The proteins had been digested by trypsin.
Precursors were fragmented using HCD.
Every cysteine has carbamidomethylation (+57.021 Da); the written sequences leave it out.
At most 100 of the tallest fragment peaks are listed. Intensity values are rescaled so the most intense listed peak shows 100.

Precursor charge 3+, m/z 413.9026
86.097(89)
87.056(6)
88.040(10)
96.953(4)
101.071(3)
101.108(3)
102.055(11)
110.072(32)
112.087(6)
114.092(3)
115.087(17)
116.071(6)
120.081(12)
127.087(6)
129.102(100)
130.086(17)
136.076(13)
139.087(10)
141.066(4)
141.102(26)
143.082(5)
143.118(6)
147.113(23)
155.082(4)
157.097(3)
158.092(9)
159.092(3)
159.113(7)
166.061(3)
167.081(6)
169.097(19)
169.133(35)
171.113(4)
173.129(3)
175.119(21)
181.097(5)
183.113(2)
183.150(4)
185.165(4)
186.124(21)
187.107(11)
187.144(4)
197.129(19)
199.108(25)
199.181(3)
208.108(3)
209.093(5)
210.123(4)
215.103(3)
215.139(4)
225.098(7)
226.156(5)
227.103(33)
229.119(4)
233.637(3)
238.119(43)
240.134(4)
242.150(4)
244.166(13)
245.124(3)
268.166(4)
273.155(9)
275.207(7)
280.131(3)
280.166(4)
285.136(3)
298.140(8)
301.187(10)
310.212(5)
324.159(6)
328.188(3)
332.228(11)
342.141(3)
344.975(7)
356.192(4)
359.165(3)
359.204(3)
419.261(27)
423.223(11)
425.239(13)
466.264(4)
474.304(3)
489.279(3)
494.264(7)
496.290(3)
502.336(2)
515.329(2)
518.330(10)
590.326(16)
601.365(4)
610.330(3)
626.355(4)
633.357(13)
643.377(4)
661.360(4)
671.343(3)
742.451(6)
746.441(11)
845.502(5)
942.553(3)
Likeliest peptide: APEPVLDVSGKK - 99%
Mods: none | Formula: C55H94N14O18 | Share of listed intensity explained: 44% | Cleavages seen: 10 of 11 | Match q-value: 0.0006 | Peptide ends: one end was not made by the enzyme | Residues the ladder does not order: A1-P2
Assignments: 86.097 imm L/I, 88.040 imm D, 101.108 imm K, 102.055 imm E, 129.102 y1-H2O, 130.086 y1-NH3, 141.102 a2, 147.113 y1, 169.097 b2, 273.155 int SGK, 275.207 y2, 280.131 b3-H2O, 298.140 b3, 310.212 int PVL, 328.188 int VLD, 332.228 y3, 419.261 y4, 423.223 int PEPV, 425.239 int PVLD, 466.264 a5, 494.264 b5, 518.330 y5, 633.357 y6, 746.441 y7, 845.502 y8, 942.553 y9